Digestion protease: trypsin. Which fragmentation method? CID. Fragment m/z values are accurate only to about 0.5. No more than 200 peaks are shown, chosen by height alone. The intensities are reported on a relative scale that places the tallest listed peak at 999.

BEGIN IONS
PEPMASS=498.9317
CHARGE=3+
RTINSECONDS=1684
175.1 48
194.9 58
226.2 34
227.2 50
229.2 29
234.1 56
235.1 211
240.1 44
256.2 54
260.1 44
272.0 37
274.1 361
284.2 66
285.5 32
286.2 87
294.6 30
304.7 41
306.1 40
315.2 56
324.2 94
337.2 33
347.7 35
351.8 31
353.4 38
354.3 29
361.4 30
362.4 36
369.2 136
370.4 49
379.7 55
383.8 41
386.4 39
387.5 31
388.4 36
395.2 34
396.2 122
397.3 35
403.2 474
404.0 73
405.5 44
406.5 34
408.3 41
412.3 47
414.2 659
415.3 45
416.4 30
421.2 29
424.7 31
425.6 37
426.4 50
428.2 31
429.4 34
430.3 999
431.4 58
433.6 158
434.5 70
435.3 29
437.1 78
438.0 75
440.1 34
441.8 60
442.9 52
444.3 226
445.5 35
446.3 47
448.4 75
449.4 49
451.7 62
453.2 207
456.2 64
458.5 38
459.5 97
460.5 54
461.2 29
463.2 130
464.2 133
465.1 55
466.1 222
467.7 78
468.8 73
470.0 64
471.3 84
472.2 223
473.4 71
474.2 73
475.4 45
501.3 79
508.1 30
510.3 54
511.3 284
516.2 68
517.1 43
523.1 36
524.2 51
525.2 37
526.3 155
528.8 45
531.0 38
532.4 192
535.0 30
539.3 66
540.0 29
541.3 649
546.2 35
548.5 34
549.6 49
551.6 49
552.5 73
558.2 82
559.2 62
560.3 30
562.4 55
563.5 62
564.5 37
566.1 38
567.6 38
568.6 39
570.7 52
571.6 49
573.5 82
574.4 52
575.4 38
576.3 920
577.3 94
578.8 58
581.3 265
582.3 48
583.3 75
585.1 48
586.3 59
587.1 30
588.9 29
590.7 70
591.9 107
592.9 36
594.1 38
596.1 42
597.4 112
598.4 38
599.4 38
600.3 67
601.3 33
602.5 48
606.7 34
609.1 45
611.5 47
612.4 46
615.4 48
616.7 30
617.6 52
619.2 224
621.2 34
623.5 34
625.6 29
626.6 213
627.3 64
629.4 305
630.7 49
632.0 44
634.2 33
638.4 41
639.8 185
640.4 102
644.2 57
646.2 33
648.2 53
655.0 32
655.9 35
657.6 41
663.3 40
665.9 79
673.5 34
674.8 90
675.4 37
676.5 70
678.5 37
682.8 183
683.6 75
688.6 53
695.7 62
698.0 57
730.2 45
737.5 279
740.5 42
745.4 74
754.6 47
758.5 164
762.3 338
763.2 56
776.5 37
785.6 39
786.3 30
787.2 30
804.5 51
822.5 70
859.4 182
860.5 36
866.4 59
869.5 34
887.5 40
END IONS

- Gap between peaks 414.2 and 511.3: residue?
  The separation is 97.1, consistent with proline (P) at residue mass 97.1.

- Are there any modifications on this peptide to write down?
  No.

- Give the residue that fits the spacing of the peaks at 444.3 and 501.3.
  Observed difference: 57.0. Matching residue: glycine (G). Residue mass: 57.0.

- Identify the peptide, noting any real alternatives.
  1) KGEVPPEEQGPSIK	high

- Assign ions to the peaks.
  * 369.2 = b7++
* 396.2 = b4-H2O+
* 414.2 = b4+
* 415.3 = b4+ isotope
* 433.6 = b8++
* 444.3 = y4+
* 501.3 = y5+
* 511.3 = b5+
* 526.3 = b10++
* 541.3 = y10++
* 629.4 = y6+
* 674.8 = b13++ or y13-H2O++
* 737.5 = b7+
* 758.5 = y7+
* 866.4 = b8+

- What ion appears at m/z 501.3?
  For m/z 501.3, the assignment is y5+: the last 5 residues (GPSIK), charge 1+.